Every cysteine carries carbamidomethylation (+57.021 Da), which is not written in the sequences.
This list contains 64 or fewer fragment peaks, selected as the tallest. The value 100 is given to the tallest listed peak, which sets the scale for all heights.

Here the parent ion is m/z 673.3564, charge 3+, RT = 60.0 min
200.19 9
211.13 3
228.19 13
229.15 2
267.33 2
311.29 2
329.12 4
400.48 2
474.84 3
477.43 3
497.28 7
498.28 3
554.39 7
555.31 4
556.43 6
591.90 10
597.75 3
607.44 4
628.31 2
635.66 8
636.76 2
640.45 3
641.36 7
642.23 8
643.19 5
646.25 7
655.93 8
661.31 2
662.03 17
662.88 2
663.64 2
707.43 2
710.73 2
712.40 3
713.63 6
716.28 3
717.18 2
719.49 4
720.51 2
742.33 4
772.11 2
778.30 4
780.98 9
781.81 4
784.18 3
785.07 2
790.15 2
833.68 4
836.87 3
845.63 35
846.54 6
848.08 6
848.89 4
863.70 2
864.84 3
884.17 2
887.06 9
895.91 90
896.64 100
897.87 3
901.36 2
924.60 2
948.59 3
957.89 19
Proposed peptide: NLTEEM[Oxidation]AGLDENIAK[Label:13C(6)]LTK[Label:13C(6)] (confidence 90%)
Mods: oxidation on M6, a heavy SILAC label on K15 and a heavy SILAC label on K18; Precursor error: +1.7 ppm; Bonds covered: 5 of 17; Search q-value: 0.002
Labelled peaks:
m/z 607.44: y11++
m/z 780.98: y14++
m/z 845.63: y15++
m/z 895.91: y16++
m/z 635.66: y17+++
m/z 228.19: b2
m/z 329.12: b3
m/z 554.39: y5-H2O
m/z 887.06: y16-H2O++
m/z 591.90: y16-H2O+++
m/z 211.13: b2-NH3
m/z 200.19: a2

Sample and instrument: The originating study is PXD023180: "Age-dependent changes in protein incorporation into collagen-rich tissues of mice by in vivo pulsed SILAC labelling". Origin (species): Mus musculus. Recorded for this sample: treatment: pulsed SILAC heavy lysine diet. Digestion: trypsin. The spectra were recorded with CID fragmentation. Fragment m/z values are accurate only to about 0.5.